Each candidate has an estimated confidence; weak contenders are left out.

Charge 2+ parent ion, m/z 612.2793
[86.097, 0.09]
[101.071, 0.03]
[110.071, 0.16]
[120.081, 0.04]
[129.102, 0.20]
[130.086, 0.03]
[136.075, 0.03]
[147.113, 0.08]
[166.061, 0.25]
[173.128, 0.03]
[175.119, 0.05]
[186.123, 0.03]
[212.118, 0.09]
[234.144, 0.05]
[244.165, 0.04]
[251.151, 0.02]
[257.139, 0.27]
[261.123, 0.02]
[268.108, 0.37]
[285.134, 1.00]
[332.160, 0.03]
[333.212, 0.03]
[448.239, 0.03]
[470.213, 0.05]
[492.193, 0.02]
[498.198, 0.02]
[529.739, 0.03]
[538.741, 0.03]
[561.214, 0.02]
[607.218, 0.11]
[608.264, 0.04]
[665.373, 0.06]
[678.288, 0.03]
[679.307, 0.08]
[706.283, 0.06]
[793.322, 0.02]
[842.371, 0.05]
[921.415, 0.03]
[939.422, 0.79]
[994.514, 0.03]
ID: FHPYAC[Carbamidomethyl]DVSK, probability 99%
PTMs: carbamidomethylation on C6
Formula: C55H78N14O16S
Calculated monoisotopic mass: 1222.5441 Da
Precursor error: -0.0 ppm
Intensity explained: 73%
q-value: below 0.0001
Protein match: Uncharacterized protein (A0A7M7G7X2)
Precursor neutral mass: 1222.544 Da
Order not fixed by the main ion series: none
Assignments: 110.071 imm(H), 120.081 imm(F), 129.102 y(1)-H2O+, 130.086 y(1)-NH3+, 136.075 imm(Y), 147.113 y(1)+, 234.144 y(2)+, 257.139 a(2)+, 261.123 PY internal, 285.134 b(2)+, 332.160 PYA internal, 333.212 y(3)+, 448.239 y(4)+, 470.213 y(8)++, 492.193 PYAC[Carbamidomethyl] internal, 529.739 y(9)-H2O++, 538.741 y(9)++, 607.218 PYAC[Carbamidomethyl]D internal, 608.264 y(5)+, 679.307 y(6)+, 706.283 PYAC[Carbamidomethyl]DV internal, 842.371 y(7)+, 921.415 y(8)-H2O+, 939.422 y(8)+

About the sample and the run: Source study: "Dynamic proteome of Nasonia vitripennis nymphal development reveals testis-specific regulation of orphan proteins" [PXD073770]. Biological source: Nasonia vitripennis. Digestion of the proteins employed trypsin. Instrument of acquisition: Q Exactive HF.